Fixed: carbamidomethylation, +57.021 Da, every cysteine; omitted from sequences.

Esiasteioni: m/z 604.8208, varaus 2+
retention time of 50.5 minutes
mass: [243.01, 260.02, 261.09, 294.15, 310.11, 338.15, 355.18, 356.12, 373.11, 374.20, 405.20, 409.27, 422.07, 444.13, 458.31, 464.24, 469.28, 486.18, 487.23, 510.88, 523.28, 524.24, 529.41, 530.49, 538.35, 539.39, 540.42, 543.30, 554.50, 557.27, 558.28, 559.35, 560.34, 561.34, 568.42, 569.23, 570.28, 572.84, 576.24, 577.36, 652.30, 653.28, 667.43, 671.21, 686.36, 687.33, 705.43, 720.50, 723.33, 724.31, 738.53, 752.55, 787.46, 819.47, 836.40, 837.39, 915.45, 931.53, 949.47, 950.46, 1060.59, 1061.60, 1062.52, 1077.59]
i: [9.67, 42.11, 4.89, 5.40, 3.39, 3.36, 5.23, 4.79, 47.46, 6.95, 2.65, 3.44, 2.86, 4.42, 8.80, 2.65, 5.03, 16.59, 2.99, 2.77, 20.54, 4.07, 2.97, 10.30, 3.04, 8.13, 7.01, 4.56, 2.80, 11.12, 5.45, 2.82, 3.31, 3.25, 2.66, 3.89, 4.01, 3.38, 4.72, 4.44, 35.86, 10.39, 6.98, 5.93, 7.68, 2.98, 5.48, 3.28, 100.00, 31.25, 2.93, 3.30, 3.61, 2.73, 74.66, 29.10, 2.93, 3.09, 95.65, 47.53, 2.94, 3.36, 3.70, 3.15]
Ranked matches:
- MQLLAETQFK	0.99
Modifications: none
Formula: C54H89N13O16S
Calculated monoisotopic mass: 1207.6271 Da
Precursor mass error: -0.0 ppm
Matched intensity: 85%
Backbone bonds with an ion: 9 of 9
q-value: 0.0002
Observed mass: 1207.627 Da
Matched peaks:
294.15: y2
523.28: y4
652.30: y5
723.33: y6
836.40: y7
949.47: y8
1077.59: y9
260.02: b2
373.11: b3
486.18: b4
557.27: b5
686.36: b6
787.46: b7
915.45: b8
1062.52: b9
405.20: y3-NH3
819.47: y7-NH3
931.53: y8-H2O
1060.59: y9-NH3
530.49: y9-H2O++
243.01: b2-NH3
355.18: b3-H2O
469.28: b4-NH3
458.31: a4
539.39: y9++ or b5-H2O
374.20: b3 iso1
487.23: b4 iso1
524.24: y4 iso1
558.28: b5 iso1
653.28: y5 iso1
687.33: b6 iso1
724.31: y6 iso1
837.39: y7 iso1
950.46: y8 iso1

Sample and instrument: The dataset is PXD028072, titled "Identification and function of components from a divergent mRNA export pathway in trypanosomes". Organism of origin: Trypanosoma cruzi Dm28c. Recorded for this sample: strain: Dm28c; genotype: wild type. Proteolysis was carried out with trypsin. The peptides were measured on LTQ Orbitrap XL ETD. Fragment tolerance: 0.5 m/z.